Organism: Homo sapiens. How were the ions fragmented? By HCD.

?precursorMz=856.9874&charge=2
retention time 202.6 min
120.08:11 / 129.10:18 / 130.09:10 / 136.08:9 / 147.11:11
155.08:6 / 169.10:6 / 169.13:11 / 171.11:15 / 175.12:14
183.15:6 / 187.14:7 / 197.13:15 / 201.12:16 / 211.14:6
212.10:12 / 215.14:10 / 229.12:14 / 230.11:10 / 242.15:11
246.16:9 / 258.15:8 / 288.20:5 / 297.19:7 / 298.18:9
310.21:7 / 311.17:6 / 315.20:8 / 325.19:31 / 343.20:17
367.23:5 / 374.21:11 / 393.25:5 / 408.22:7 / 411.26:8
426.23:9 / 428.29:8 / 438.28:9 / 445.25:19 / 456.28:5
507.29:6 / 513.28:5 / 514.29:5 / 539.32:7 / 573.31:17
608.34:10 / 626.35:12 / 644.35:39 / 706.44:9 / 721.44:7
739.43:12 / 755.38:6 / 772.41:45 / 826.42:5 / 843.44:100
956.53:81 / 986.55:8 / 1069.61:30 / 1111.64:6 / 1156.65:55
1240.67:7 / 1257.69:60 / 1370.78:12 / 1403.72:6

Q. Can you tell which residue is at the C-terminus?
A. R = arginine.

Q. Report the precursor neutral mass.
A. First m/z − 1.00728, then × 2: 1711.960 Da.

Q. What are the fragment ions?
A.
175.12  y1 +R
246.16  y2 +A
374.21  y3 +Q
445.25  y4 +A
573.31  y5 +Q
772.41  y7 +QA
843.44  y8 +A
956.53  y9 +L
1156.65  y11 +SL
1257.69  y12 +T
1370.78  y13 +L
171.11  b2 +LG
242.15  b3 +A
343.20  b4 +T
1069.61  b11
755.38  y7-NH3
826.42  y8-NH3
1240.67  y12-NH3
325.19  b4-H2O
438.28  b5-H2O
539.32  b6-H2O
626.35  b7-H2O
739.43  b8-H2O
315.20  a4
187.14  int TL-CO
197.13  int TL-H2O
201.12  int SL
212.10  int GAT-H2O
215.14  int TL
230.11  int GAT

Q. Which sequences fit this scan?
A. LGATLTSLLAQAQAQAR
Match confidence: almost certain, 99%
Alternatives: n/a

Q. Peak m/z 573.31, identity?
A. m/z 573.31: y5, the last 5 residues (QAQAR), charge 1+.

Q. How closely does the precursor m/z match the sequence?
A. The error is +1.3 ppm relative to the theoretical m/z of 856.9863.